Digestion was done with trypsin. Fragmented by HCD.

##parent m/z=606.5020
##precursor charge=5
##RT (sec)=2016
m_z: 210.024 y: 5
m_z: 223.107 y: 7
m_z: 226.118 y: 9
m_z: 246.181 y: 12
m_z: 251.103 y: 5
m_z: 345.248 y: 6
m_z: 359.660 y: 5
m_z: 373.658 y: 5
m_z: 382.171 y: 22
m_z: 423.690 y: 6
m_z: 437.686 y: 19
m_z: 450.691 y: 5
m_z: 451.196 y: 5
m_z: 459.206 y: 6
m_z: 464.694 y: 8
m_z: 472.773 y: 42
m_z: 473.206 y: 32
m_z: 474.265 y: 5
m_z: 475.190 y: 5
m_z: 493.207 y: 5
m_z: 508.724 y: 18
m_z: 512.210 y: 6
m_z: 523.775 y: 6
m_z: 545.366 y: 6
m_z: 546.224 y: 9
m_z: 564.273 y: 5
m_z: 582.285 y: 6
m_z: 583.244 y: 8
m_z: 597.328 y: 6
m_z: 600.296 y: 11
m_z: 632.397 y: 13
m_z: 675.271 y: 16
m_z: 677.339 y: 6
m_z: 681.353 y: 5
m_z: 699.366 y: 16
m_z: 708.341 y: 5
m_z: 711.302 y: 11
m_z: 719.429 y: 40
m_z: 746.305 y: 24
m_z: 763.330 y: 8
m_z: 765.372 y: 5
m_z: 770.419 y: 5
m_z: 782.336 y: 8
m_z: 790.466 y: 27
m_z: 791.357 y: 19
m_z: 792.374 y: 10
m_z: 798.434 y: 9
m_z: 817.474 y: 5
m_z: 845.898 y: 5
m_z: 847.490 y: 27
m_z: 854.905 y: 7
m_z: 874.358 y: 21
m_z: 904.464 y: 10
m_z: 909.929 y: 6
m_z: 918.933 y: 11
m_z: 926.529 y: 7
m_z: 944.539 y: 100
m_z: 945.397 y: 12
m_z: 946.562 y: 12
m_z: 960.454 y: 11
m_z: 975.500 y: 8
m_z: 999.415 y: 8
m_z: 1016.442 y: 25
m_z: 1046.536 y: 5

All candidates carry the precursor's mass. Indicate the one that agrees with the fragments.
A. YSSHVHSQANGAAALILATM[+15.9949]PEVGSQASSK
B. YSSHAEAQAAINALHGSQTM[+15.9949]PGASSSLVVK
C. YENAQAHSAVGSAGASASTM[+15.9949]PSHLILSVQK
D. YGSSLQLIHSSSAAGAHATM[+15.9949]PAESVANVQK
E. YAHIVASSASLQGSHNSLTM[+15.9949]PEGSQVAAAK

Candidate B: YSSHAEAQAAINALHGSQTM[+15.9949]PGASSSLVVK.

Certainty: very high, 99%
What each peak is: {"a2": 223.107, "internal-PGA": 226.118, "y2": 246.181, "b2": 251.103, "y3": 345.248, "b7^2": 373.658, "b8^2": 437.686, "b9-NH3^2": 464.694, "y10^2": 472.773, "b9^2": 473.206, "b4": 475.190, "b10^2": 508.724, "y5": 545.366, "b5": 546.224, "y6": 632.397, "b6": 675.271, "y7": 719.429, "b7": 746.305, "y8": 790.466, "b17-H2O^2": 845.898, "y9": 847.490, "b17^2": 854.905, "b18-H2O^2": 909.929, "b18^2": 918.933, "y10-H2O": 926.529, "y10": 944.539, "b9": 945.397, "b19-H2O^2": 960.454, "b10-NH3": 999.415, "b10": 1016.442}